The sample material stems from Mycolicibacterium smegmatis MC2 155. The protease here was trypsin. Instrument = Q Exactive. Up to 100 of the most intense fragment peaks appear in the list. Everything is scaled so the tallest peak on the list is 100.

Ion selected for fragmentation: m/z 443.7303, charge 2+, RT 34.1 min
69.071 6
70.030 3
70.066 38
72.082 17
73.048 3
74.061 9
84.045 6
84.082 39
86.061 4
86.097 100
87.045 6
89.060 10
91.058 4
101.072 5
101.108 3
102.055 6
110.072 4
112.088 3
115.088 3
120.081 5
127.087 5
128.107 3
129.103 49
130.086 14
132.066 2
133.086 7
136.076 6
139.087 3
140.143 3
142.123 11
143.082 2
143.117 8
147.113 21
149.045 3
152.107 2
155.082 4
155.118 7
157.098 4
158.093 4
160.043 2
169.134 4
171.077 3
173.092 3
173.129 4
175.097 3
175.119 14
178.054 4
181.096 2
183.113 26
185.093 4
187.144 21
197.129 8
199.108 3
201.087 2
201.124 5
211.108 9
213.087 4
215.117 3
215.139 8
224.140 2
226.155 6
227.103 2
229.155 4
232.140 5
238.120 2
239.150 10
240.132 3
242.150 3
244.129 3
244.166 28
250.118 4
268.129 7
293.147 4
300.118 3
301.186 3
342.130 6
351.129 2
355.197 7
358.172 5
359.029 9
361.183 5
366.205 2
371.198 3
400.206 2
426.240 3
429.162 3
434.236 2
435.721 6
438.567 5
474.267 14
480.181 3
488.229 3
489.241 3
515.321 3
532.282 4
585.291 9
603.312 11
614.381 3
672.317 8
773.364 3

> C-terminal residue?
Lysine, written K.

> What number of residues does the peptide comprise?
Peptide length = 8 residues.

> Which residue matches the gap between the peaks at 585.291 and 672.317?
The interval measures 87.026 and matches serine (S), residue mass 87.032.

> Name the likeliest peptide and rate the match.
ITSPDEPK
Confidence in the match: 0.99

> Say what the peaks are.
70.066 [Imm-P]; 74.061 [Imm-T]; 84.045 [Imm-E-H2O]; 84.082 [Imm-K-NH3]; 86.097 [Imm-L/I]; 101.108 [Imm-K]; 102.055 [Imm-E]; 129.103 [y1-H2O]; 130.086 [y1-NH3]; 147.113 [y1]; 187.144 [a2]; 197.129 [b2-H2O]; 215.139 [b2]; 226.155 [y2-H2O]; 244.166 [y2]; 293.147 [y5^2]; 300.118 [internal SPD]; 342.130 [internal PDE]; 355.197 [y3-H2O]; 429.162 [internal SPDE]; 488.229 [y4]; 585.291 [y5]; 672.317 [y6]; 773.364 [y7]

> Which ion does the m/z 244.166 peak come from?
The peak at m/z 244.166 belongs to y2, i.e. the last 2 residues (PK), charge 1+.